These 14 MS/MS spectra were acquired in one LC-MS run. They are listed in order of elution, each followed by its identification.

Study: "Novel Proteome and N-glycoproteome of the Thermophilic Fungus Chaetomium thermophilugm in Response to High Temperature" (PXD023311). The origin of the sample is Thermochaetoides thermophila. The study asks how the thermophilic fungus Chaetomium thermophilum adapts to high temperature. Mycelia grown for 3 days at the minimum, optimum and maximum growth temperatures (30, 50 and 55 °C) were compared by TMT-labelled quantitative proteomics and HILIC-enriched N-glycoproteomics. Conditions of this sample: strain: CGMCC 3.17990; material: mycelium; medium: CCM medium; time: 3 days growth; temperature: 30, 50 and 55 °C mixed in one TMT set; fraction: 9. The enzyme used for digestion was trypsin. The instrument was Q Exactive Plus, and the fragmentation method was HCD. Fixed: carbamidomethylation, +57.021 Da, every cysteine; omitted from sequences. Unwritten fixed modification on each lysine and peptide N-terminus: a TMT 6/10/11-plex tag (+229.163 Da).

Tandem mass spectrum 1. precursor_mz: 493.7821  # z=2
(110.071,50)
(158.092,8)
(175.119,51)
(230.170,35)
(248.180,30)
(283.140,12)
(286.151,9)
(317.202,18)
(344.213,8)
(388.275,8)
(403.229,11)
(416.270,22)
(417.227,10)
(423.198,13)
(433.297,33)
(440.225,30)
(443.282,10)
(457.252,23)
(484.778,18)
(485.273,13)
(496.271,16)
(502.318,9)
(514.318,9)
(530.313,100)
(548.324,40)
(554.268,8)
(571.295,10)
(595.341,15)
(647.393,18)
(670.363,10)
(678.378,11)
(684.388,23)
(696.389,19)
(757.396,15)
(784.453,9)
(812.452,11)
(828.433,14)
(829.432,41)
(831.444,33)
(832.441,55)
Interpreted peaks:
| m/z | ion |
|---|---|
| 158.09 | y1-NH3 |
| 175.12 | y1 |
| 230.17 | intact tag |
| 283.14 | internal PGQ |
| 286.15 | y5++ |
| 317.20 | b1 |
| 388.28 | a2 |
| 416.27 | b2 |
| 440.23 | y4-NH3 |
| 457.25 | y4 |
| 484.78 | p-H2O++ |
| 485.27 | p-NH3++ |
| 502.32 | a3 |
| 530.31 | b3 |
| 554.27 | y5-NH3 |
| 571.30 | y5 |
| 670.36 | y6 |
| 684.39 | b5 |
| 784.45 | a6 |
| 812.45 | b6 |
Putative peptide: SVNPGQR [0.99]
Protein's organism: Chaetomium thermophilum

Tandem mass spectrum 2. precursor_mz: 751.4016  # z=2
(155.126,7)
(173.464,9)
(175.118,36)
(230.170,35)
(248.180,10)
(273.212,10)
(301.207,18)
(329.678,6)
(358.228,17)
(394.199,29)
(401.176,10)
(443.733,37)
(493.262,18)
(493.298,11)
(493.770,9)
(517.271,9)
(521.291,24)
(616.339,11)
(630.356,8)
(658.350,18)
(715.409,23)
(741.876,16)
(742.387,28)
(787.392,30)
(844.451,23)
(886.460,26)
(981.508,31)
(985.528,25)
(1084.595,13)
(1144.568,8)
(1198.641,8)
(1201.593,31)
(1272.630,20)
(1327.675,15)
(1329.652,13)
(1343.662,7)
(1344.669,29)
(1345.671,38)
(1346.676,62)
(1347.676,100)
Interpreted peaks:
| m/z | ion |
|---|---|
| 175.12 | y1 |
| 230.17 | intact tag |
| 273.21 | a1 |
| 301.21 | b1 |
| 358.23 | b2 |
| 394.20 | b5++ |
| 401.18 | y3-NH3 |
| 443.73 | b6++ |
| 493.30 | a3 |
| 517.27 | y4 |
| 521.29 | b3 |
| 616.34 | y5 |
| 630.36 | a4 |
| 658.35 | b4 |
| 715.41 | y6 |
| 742.39 | p-H2O++ |
| 787.39 | b5 |
| 844.45 | y7 |
| 886.46 | b6 |
| 981.51 | y8 |
| 985.53 | b7 |
| 1084.60 | b8 |
| 1144.57 | y9 |
| 1198.64 | b9 |
| 1201.59 | y10 |
| 1327.68 | b10 |
Putative peptide: AGYHEVVVNER [0.99]
Protein's organism: Chaetomium thermophilum

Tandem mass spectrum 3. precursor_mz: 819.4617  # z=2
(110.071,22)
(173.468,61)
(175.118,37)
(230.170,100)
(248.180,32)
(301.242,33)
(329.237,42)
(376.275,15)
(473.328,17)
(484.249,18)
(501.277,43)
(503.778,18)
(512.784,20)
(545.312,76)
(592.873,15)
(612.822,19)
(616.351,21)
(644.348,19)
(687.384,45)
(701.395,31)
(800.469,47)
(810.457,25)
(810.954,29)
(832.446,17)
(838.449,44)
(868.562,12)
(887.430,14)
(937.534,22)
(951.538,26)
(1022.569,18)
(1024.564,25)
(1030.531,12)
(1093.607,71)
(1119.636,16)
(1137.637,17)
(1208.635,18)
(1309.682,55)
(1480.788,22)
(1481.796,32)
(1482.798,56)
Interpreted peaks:
| m/z | ion |
|---|---|
| 110.07 | immonium H |
| 175.12 | y1 |
| 230.17 | intact tag |
| 301.24 | a1 |
| 329.24 | b1 |
| 484.25 | y5-NH3 |
| 501.28 | y5 |
| 503.78 | b8-H2O++ |
| 512.78 | b8++ |
| 545.31 | b3 |
| 616.35 | b4 |
| 687.38 | b5 |
| 701.40 | y7 |
| 800.47 | b6 |
| 810.46 | p-H2O++ |
| 810.95 | p-NH3++ |
| 838.45 | y8 |
| 937.53 | b7 |
| 951.54 | y9 |
| 1022.57 | y10 |
| 1024.56 | b8 |
| 1093.61 | y11 |
| 1119.64 | b9-H2O |
| 1137.64 | b9 |
| 1208.64 | y12 |
| 1309.68 | y13 |
Putative peptide: VTDAALHSIPASAR [0.99]
Protein's organism: Chaetomium thermophilum

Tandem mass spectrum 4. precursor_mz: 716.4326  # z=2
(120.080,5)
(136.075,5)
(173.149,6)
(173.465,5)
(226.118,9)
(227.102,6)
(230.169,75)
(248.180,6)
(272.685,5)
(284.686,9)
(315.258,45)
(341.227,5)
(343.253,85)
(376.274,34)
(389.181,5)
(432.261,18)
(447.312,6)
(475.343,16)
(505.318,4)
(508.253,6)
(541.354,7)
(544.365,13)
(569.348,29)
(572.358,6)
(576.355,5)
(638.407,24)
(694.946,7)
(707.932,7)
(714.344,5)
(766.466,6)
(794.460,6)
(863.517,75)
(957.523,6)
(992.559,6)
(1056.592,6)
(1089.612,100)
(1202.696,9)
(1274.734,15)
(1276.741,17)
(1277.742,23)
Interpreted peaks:
| m/z | ion |
|---|---|
| 136.08 | immonium Y |
| 226.12 | internal PQ |
| 227.10 | internal PE |
| 230.17 | intact tag |
| 315.26 | a1 |
| 343.25 | b1 |
| 376.27 | y1 |
| 389.18 | internal PQY |
| 432.26 | y5++ |
| 475.34 | y2 |
| 541.35 | a3 |
| 569.35 | b3 |
| 638.41 | y3 |
| 714.34 | internal PEPQYV |
| 766.47 | y4 |
| 794.46 | b5 |
| 863.52 | y5 |
| 957.52 | b6 |
| 992.56 | y6 |
| 1056.59 | b7 |
| 1089.61 | y7 |
Putative peptide: LPEPQYVK [0.99]
Protein's organism: Chaetomium thermophilum

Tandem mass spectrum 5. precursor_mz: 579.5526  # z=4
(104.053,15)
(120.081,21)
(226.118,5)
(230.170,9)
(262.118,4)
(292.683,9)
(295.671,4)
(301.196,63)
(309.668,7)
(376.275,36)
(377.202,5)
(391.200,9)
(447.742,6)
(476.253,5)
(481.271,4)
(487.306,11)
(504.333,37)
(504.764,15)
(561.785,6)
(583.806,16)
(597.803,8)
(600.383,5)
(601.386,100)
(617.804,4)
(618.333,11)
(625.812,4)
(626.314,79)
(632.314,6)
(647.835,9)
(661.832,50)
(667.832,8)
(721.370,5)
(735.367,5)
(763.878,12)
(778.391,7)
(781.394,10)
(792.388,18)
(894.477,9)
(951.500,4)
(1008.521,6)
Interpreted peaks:
| m/z | ion |
|---|---|
| 104.05 | immonium M |
| 120.08 | immonium F |
| 226.12 | internal PQ |
| 230.17 | intact tag |
| 262.12 | internal FGG |
| 292.68 | y3-NH3++ |
| 301.20 | y3++ |
| 309.67 | b3++ |
| 376.28 | y1 |
| 391.20 | b4++ |
| 447.74 | b5++ |
| 476.25 | b6++ |
| 481.27 | b2 |
| 487.31 | y2-NH3 |
| 504.33 | y2 |
| 504.76 | b7++ |
| 597.80 | b8++ |
| 601.39 | y3 |
| 617.80 | b9-NH3++ |
| 618.33 | b3 |
| 626.31 | b9++ |
| 661.83 | b10++ |
| 735.37 | b11++ |
| 763.88 | b12++ |
| 781.39 | b4 |
| 792.39 | b13++ |
| 894.48 | b5 |
| 951.50 | b6 |
| 1008.52 | b7 |
Putative peptide: HNHYLGGWGAFGGMPQK [0.99]
Protein's organism: Chaetomium thermophilum

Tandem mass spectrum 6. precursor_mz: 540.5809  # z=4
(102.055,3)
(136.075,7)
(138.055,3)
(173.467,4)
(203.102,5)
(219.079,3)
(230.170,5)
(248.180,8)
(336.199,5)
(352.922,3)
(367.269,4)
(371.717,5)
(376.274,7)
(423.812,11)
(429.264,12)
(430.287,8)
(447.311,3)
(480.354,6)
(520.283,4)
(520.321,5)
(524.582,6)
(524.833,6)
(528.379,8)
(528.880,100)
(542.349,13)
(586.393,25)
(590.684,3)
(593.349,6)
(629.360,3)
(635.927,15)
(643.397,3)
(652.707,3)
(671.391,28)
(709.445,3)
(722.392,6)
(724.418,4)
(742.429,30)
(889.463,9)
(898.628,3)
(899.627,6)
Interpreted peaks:
| m/z | ion |
|---|---|
| 102.06 | immonium E |
| 219.08 | internal AM(ox) |
| 230.17 | intact tag |
| 352.92 | y5+++ |
| 367.27 | y2++ |
| 376.27 | y1 |
| 423.81 | y3++ |
| 429.26 | b2 |
| 480.35 | y4++ |
| 524.58 | p-CH4SO++++ |
| 524.83 | p-CH4SO++++ iso1 |
| 528.88 | y5++ |
| 542.35 | b3 |
| 586.39 | y6++ |
| 635.93 | y7++ |
| 643.40 | a4 |
| 671.39 | b4 |
| 709.45 | y8++ |
| 724.42 | b5-H2O |
| 742.43 | b5 |
| 889.46 | b6 |
Putative peptide: AQLEAM(ox)VDPLIKK [0.99]
Protein's organism: Chaetomium thermophilum

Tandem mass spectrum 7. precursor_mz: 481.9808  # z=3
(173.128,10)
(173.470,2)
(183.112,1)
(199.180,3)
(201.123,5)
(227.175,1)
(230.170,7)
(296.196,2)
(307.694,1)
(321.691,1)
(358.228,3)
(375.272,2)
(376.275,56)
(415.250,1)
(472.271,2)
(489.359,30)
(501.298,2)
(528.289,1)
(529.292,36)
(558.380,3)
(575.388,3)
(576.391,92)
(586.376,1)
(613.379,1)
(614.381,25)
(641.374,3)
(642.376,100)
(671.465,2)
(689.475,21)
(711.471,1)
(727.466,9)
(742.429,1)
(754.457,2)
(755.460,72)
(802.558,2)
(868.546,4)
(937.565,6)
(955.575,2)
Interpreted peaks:
| m/z | ion |
|---|---|
| 173.13 | internal IS-CO |
| 183.11 | internal IS-H2O |
| 199.18 | internal LL-CO |
| 201.12 | internal IS |
| 227.18 | internal LL |
| 230.17 | intact tag |
| 358.23 | b1 |
| 376.28 | y1 |
| 415.25 | b2 |
| 472.27 | b3 |
| 489.36 | y2 |
| 501.30 | a4 |
| 529.29 | b4 |
| 558.38 | y3-H2O |
| 576.39 | y3 |
| 614.38 | a5 |
| 642.38 | b5 |
| 671.47 | y4-H2O |
| 689.48 | y4 |
| 727.47 | a6 |
| 755.46 | b6 |
| 802.56 | y5 |
| 868.55 | b7 |
| 937.57 | b8-H2O |
| 955.58 | b8 |
Putative peptide: QGGGLLISIK [0.99]
Protein's organism: Chaetomium thermophilum

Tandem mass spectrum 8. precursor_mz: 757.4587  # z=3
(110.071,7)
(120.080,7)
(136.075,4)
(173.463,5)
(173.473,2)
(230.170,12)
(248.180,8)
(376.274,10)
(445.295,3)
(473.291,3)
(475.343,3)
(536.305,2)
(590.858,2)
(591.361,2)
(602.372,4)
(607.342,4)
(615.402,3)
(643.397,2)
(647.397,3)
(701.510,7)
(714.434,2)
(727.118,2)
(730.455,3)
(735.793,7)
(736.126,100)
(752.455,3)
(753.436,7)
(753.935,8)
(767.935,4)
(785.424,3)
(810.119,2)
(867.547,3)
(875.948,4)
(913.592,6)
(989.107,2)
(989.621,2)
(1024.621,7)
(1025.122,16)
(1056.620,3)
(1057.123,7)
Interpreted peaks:
| m/z | ion |
|---|---|
| 230.17 | intact tag |
| 376.27 | y1 |
| 445.30 | a3 |
| 473.29 | b3 |
| 475.34 | y2 |
| 615.40 | a5 |
| 643.40 | b5 |
| 701.51 | y4 |
| 714.43 | b6 |
| 736.13 | p-CH4SO+++ |
| 913.59 | y6 |
Putative peptide: SGVGIAAM(ox)GVLRPDLIVK [0.90]
Protein's organism: Chaetomium thermophilum

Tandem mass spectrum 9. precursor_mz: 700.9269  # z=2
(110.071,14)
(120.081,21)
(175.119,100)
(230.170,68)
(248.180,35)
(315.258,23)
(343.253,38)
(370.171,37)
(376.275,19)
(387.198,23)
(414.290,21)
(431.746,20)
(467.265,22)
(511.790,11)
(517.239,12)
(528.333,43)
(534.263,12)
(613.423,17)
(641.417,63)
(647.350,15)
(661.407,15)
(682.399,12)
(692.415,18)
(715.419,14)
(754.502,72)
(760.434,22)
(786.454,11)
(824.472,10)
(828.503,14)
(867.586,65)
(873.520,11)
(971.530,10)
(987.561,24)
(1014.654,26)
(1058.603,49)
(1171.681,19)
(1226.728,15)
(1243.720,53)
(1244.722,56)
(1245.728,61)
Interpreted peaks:
| m/z | ion |
|---|---|
| 120.08 | immonium F |
| 175.12 | y1 |
| 230.17 | intact tag |
| 315.26 | a1 |
| 343.25 | b1 |
| 370.17 | y3-NH3 |
| 387.20 | y3 |
| 414.29 | b2 |
| 517.24 | y4-NH3 |
| 528.33 | b3 |
| 534.26 | y4 |
| 613.42 | a4 |
| 641.42 | b4 |
| 647.35 | y5 |
| 692.42 | p-NH3++ |
| 754.50 | b5 |
| 760.43 | y6 |
| 867.59 | b6 |
| 873.52 | y7 |
| 987.56 | y8 |
| 1014.65 | b7 |
| 1058.60 | y9 |
| 1226.73 | b9 |
Putative peptide: LANIILFPDR [0.99]
Protein's organism: Chaetomium thermophilum

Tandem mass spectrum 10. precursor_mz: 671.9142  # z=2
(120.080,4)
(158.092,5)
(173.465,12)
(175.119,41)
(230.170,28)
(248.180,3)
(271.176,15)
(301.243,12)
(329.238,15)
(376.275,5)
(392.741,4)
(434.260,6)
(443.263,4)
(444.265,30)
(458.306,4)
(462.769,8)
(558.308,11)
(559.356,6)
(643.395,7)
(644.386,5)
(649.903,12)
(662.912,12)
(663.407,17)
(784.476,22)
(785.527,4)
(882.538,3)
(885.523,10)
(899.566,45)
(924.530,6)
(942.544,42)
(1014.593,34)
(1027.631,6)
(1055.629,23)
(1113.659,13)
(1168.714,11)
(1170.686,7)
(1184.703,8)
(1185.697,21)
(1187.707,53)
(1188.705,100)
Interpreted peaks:
| m/z | ion |
|---|---|
| 158.09 | y1-NH3 |
| 175.12 | y1 |
| 230.17 | intact tag |
| 271.18 | y2-NH3 |
| 301.24 | a1 |
| 329.24 | b1 |
| 444.27 | b2 |
| 458.31 | y4 |
| 558.31 | b3 |
| 559.36 | y5 |
| 662.91 | p-H2O++ |
| 663.41 | p-NH3++ |
| 784.48 | b5 |
| 785.53 | y7 |
| 882.54 | y8-NH3 |
| 885.52 | b6 |
| 899.57 | y8 |
| 924.53 | b7-H2O |
| 942.54 | b7 |
| 1014.59 | y9 |
| 1027.63 | a8 |
| 1055.63 | b8 |
| 1168.71 | b9 |
Putative peptide: VDNLLTGILR [0.99]
Protein's organism: Chaetomium thermophilum

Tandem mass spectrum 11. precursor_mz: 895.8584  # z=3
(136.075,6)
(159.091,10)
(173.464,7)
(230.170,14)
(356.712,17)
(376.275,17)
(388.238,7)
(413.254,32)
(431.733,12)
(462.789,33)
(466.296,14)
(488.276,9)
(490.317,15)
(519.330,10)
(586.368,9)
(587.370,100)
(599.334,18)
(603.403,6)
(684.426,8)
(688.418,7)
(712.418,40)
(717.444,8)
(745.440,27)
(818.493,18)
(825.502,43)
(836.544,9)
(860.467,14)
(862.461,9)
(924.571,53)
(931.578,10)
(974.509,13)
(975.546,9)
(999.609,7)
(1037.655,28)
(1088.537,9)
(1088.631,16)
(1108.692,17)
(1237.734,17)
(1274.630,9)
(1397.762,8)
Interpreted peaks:
| m/z | ion |
|---|---|
| 230.17 | intact tag |
| 376.28 | y1 |
| 431.73 | b6++ |
| 466.30 | b2 |
| 488.28 | b7++ |
| 490.32 | y2 |
| 603.40 | y3 |
| 717.44 | y4 |
| 818.49 | y5 |
| 862.46 | b6 |
| 931.58 | y6 |
| 975.55 | b7 |
| 1088.63 | b8 |
Putative peptide: HVPPSDIIPTVAGQLITNLNK [0.99]
Protein's organism: Chaetomium thermophilum

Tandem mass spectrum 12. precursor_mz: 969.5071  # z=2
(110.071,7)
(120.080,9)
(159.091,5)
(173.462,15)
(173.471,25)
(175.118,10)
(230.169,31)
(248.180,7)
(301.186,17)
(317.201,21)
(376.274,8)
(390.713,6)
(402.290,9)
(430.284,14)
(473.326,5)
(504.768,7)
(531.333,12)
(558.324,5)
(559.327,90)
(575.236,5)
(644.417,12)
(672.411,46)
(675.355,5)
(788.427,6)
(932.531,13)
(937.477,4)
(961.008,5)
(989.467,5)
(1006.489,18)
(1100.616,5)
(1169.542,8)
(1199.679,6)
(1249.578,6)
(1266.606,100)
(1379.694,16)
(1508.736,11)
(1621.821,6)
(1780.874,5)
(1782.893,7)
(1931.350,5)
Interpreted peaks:
| m/z | ion |
|---|---|
| 120.08 | immonium F |
| 159.09 | immonium W |
| 175.12 | y1 |
| 230.17 | intact tag |
| 317.20 | b1 |
| 402.29 | a2 |
| 430.28 | b2 |
| 531.33 | a3 |
| 559.33 | b3 |
| 575.24 | y4-NH3 |
| 644.42 | a4 |
| 672.41 | b4 |
| 932.53 | b6 |
| 961.01 | p-NH3++ |
| 989.47 | y8-NH3 |
| 1006.49 | y8 |
| 1100.62 | b8 |
| 1169.54 | y9 |
| 1199.68 | b9 |
| 1249.58 | y10-NH3 |
| 1266.61 | y10 |
| 1379.69 | y11 |
| 1508.74 | y12 |
| 1621.82 | y13 |
Putative peptide: SIEIPYPAVFWACR [0.99]
Protein's organism: Chaetomium thermophilum

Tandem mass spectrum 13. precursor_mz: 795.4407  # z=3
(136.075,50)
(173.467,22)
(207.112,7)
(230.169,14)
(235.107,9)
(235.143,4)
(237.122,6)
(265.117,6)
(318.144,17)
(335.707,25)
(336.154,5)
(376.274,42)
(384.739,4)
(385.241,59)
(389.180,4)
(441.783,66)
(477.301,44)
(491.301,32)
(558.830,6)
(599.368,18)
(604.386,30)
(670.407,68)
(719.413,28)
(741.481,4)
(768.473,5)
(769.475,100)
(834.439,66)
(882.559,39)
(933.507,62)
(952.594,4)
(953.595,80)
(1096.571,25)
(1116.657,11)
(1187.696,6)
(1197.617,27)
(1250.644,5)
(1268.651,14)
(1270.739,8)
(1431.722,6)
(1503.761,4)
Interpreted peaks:
| m/z | ion |
|---|---|
| 136.08 | immonium Y |
| 207.11 | internal AY-CO |
| 230.17 | intact tag |
| 235.11 | internal AY |
| 237.12 | internal TY-CO |
| 265.12 | internal TY |
| 318.14 | internal YAT-H2O |
| 336.15 | internal YAT |
| 376.27 | y1 |
| 491.30 | y2 |
| 599.37 | b4 |
| 604.39 | y3 |
| 670.41 | b5 |
| 719.41 | y4 |
| 741.48 | a6 |
| 769.48 | b6 |
| 834.44 | y5 |
| 882.56 | b7 |
| 933.51 | y6 |
| 953.60 | b8 |
| 1096.57 | y7 |
| 1116.66 | b9 |
| 1187.70 | b10 |
| 1197.62 | y8 |
| 1250.64 | y9-H2O |
| 1268.65 | y9 |
| 1270.74 | b11-H2O |
| 1431.72 | y10 |
Putative peptide: ALANAVLAYATYVDDLDK [0.99]
Protein's organism: Chaetomium thermophilum

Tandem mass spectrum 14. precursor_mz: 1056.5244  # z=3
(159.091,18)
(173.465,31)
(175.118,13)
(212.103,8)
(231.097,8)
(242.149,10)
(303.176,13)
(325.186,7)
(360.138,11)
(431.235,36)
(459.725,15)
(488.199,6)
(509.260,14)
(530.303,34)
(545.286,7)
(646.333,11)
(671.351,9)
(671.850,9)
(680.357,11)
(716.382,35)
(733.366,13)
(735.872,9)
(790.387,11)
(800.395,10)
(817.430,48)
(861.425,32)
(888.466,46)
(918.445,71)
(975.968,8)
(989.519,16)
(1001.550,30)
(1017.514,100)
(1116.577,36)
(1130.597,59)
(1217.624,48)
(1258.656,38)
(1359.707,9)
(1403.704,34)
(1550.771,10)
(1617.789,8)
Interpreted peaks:
| m/z | ion |
|---|---|
| 159.09 | immonium W |
| 175.12 | y1 |
| 231.10 | internal TE |
| 242.15 | internal LQ |
| 303.18 | y2 |
| 360.14 | internal TEE |
| 431.24 | y3 |
| 488.20 | internal QTEE |
| 530.30 | y4 |
| 545.29 | b3 |
| 646.33 | b4 |
| 716.38 | y5 |
| 733.37 | b5 |
| 790.39 | b6 |
| 817.43 | y6 |
| 861.43 | b7 |
| 888.47 | y7 |
| 918.45 | b8 |
| 989.52 | a9 |
| 1001.55 | y8 |
| 1017.51 | b9 |
| 1116.58 | y9 |
| 1130.60 | b10 |
| 1217.62 | y10 |
| 1258.66 | b11 |
| 1359.71 | b12 |
| 1403.70 | y11 |
| 1550.77 | y12 |
| 1617.79 | b14 |
Putative peptide: NNSTSGAGVLQTEEFWTDLATWVQQR [0.99]
Protein's organism: Chaetomium thermophilum